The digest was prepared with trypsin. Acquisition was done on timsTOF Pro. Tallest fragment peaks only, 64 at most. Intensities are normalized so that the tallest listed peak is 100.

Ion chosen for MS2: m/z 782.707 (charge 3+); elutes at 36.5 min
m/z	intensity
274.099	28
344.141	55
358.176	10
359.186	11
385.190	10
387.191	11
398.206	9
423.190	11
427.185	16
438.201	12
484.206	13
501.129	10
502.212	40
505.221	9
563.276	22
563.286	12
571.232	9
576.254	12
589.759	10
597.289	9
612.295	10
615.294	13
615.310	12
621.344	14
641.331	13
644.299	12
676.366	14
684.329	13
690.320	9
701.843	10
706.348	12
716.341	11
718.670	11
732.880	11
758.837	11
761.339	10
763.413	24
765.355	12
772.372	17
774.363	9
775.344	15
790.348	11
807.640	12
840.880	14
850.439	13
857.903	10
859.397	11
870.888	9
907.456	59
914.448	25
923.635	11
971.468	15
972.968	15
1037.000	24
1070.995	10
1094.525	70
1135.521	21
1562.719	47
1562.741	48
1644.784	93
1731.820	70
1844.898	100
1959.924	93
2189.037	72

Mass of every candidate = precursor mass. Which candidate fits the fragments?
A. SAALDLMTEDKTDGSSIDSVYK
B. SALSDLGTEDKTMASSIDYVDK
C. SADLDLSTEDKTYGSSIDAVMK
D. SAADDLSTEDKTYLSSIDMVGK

It is C, SADLDLSTEDKTYGSSIDAVMK. Matches (b and y ions) = 3 for A, 3 for B, 16 for C and 2 for D.

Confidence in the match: almost certain
Annotation:
mz,ion
274.10,b3
387.19,b4
484.21,b5-H2O
502.21,b5
563.29,y5
597.29,b6-H2O
615.29,b6
641.33,y12-H2O(2+)
676.37,y6
684.33,b7-H2O
763.41,y7
772.37,y14(2+)
850.44,y8
857.90,y16-NH3(2+)
907.46,y9
914.45,y17-NH3(2+)
971.47,y18-H2O(2+)
1037.00,y19(2+)
1094.53,y20(2+)
1644.78,y15
1731.82,y16
1844.90,y17
1959.92,y18